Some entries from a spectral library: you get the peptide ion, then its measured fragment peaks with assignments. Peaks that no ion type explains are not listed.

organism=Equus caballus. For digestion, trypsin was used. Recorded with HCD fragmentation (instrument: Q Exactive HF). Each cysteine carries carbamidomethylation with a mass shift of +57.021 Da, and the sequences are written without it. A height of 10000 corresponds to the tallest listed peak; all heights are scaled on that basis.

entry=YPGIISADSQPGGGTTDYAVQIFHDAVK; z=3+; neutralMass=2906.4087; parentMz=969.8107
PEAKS
    101.071/1934 imm. Q
    120.081/3840 imm. F
    129.102/4009 y1-H2O+
    136.076/8632 imm. Y
    147.113/3854 y1+
    212.103/2100 internal-PGG
    216.097/2239 internal-GGT
    233.129/2188 a2+
    268.165/4767 internal-PGI
    317.219/1888 y3+
    318.143/4528 b3+
    381.248/2713 internal-PGII
    403.234/6495 a4+
    431.228/3316 b4+
    432.242/2914 y4+
    516.318/2223 a5+
    544.311/1732 b5+
    569.299/2849 y5+
    716.371/6925 y6+
    745.377/1727 y13-NH3++
    817.405/2264 b8+
    829.450/4108 y7+
    904.458/1983 b9+
    929.452/1915 y18-H2O++
    938.474/10000 y18++
    940.488/3295 y8-NH3+
    957.519/6276 y8+
    1014.485/1920 b10-H2O+
    1032.499/7398 b10+
    1056.590/5236 y9+
    1127.613/3903 y10+
    1290.668/3443 y11+
    1405.688/3334 y12+
    1875.936/1860 y18+
//
Estimated confidence: near certain

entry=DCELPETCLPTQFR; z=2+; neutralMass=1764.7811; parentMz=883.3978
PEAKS
    101.071/449 imm. Q
    102.055/720 imm. E
    120.081/901 imm. F
    158.093/247 y1-NH3+
    175.119/1103 y1+
    181.097/286 internal-PT-H2O
    183.150/742 internal-LP-CO
    199.108/642 internal-PT
    211.144/287 internal-LP
    227.103/767 internal-PE
    248.071/478 a2+
    276.065/3582 b2+
    290.079/289 internal-CE
    322.186/478 y2+
    328.150/411 internal-PET
    387.096/268 b3-H2O+
    405.107/5635 b3+
    518.190/586 b4+
    601.266/426 internal-PETCL
    616.298/435 y10-NH3++
    624.808/733 y10++
    631.317/573 y5-NH3+
    648.346/3552 y5+
    761.433/852 y6+
    921.463/829 y7+
    1022.510/1831 y8+
    1151.549/633 y9+
    1248.604/10000 y10+
    1490.733/269 y12+
//
Estimated confidence: near certain

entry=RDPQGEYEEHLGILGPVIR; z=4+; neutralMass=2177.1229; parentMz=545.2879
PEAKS
    101.071/820 imm. Q
    102.055/1938 imm. E
    110.071/4081 imm. H
    136.075/4834 imm. Y
    175.119/4863 y1+
    242.665/4809 y4++
    249.125/812 b4++
    254.149/1015 internal-GPV
    271.176/2109 y5++
    272.133/4025 b2+
    288.202/2743 y2+
    369.187/934 b3+
    387.269/3504 y3+
    469.251/715 a4+
    484.324/5631 y4+
    497.246/2444 b4+
    537.241/794 b5-NH3+
    541.345/10000 y5+
    554.266/2763 b5+
    612.749/913 b10-NH3++
    621.261/4946 b10++
    654.431/3303 y6+
    655.312/1093 a6+
    677.805/1812 b11++
    683.307/2446 b6+
    697.800/2160 b12-NH3++
    706.313/9187 b12++
    748.418/1463 y13++
    762.856/2016 b13++
    824.536/4863 y8+
    937.620/2030 y9+
    975.423/920 b8+
    1104.458/2388 b9+
//
Estimated confidence: near certain

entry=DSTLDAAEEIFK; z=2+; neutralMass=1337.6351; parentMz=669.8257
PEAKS
    102.055/756 imm. E
    120.081/10000 imm. F
    129.102/4745 y1-H2O+
    130.086/1733 y1-NH3+
    147.113/3403 y1+
    175.071/1201 a2+
    185.056/906 b2-H2O+
    203.066/710 b2+
    258.107/1108 internal-DAA
    286.104/6883 b3-H2O+
    294.181/3496 y2+
    304.112/981 b3+
    312.154/789 internal-TLD-H2O
    330.128/1416 internal-AEE
    330.168/678 internal-TLD
    399.188/807 b4-H2O+
    407.265/889 y3+
    536.306/1113 y4+
    665.345/1372 y5+
    736.382/2654 y6+
    807.428/3169 y7+
    922.447/6935 y8+
    1035.539/2143 y9+
//
Estimated confidence: near certain

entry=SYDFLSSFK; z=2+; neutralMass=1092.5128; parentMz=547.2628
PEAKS
    120.081/1597 imm. F
    129.102/3323 y1-H2O+
    130.086/431 y1-NH3+
    136.076/2177 imm. Y
    147.113/886 y1+
    173.129/209 internal-LS-CO
    183.113/143 internal-LS-H2O
    201.124/333 internal-LS
    207.113/164 internal-SF-CO
    223.108/10000 a2+
    233.165/622 internal-FL-CO
    235.107/637 internal-SF
    251.102/1091 b2+
    261.160/229 internal-FL
    263.102/981 internal-DF
    276.171/151 y2-H2O+
    279.098/453 internal-YD
    294.181/894 y2+
    363.204/133 y3-H2O+
    366.128/865 b3+
    376.185/623 internal-DFL
    381.213/850 y3+
    450.235/203 y4-H2O+
    463.221/125 internal-DFLS
    468.244/1752 y4+
    581.329/1148 y5+
    728.396/1422 y6+
    825.411/357 y7-H2O+
    843.424/2910 y7+
    1006.483/134 y8+
//
Estimated confidence: near certain